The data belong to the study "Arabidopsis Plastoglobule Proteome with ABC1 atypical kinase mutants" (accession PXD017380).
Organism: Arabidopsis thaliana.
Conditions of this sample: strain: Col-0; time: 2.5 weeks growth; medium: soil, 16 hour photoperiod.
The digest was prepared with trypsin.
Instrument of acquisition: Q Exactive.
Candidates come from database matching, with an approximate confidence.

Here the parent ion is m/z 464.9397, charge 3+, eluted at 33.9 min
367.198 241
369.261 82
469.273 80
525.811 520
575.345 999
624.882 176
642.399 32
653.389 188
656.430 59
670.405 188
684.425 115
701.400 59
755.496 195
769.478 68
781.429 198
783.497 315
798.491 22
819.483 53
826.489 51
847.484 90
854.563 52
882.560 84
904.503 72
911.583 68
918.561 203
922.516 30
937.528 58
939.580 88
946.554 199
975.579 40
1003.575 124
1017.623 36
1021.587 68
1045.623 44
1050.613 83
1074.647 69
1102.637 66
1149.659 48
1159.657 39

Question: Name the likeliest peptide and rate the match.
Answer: SGVVLRPGFIYGK [99%]

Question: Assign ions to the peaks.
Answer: 575.345 = y10 2+, 525.811 = y9 2+, 367.198 = y3, 781.429 = y7, 653.389 = y12 2+, 624.882 = y11 2+, 1050.613 = y9, 369.261 = internal VLR, 469.273 = y8 2+, 937.528 = y8